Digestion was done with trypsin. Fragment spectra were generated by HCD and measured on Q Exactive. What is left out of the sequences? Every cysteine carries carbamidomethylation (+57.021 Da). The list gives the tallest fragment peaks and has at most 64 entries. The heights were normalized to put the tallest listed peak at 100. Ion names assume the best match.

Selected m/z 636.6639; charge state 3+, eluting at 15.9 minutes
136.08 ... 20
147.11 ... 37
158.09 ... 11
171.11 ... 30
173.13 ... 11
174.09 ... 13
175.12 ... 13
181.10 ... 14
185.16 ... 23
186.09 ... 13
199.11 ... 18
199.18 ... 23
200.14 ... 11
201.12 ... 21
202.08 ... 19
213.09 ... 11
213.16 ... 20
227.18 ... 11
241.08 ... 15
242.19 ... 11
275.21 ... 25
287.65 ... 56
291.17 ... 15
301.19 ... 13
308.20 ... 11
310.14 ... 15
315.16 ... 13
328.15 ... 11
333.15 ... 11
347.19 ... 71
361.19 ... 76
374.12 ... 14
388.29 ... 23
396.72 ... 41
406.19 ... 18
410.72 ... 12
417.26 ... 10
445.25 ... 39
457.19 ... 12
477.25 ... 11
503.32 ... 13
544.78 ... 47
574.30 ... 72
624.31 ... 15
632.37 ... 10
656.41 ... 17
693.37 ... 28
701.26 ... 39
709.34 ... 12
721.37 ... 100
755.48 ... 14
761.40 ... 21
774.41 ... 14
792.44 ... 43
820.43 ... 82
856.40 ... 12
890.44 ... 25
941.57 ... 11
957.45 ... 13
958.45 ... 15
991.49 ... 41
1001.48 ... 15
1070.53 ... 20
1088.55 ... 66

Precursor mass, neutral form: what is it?
The neutral mass is 1906.970 Da, from (m/z − 1.00728) × 3.

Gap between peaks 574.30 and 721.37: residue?
Between the peaks lies a gap of 147.07, matching phenylalanine (F), for which the residue mass is 147.07.

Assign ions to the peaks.
147.11 [y1], 171.11 [PT-CO internal], 181.10 [PT-H2O internal], 199.11 [PT internal], 242.19 [IK internal], 275.21 [y2], 287.65 [b5²⁺], 308.20 [b3], 310.14 [PTE-H2O internal], 328.15 [PTE internal], 361.19 [b6²⁺], 374.12 [EED internal], 388.29 [y3], 410.72 [b7²⁺], 417.26 [a4], 445.25 [b4], 457.19 [PTEE internal], 477.25 [PLHE internal], 503.32 [y4], 544.78 [y9²⁺], 574.30 [b5], 624.31 [PLHEF internal], 632.37 [y5], 693.37 [a6], 701.26 [PTEEED internal], 721.37 [b6], 761.40 [y6], 792.44 [a7], 820.43 [b7], 890.44 [y7], 991.49 [y8], 1070.53 [y9-H2O], 1088.55 [y9]

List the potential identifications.
PPLHEFVPTEEEDIKK, probability 99%

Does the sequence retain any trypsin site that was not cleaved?
The sequence shows 1: after K15.

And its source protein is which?
Pyruvate, phosphate dikinase (CDL26_07225, A0A2N5PDC8, Mediterraneibacter gnavus), residues 621 to 636; the same sequence is also encoded elsewhere (other genes: 2).

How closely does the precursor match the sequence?
By calculation the m/z is 636.6632, which means an error of +1.2 ppm.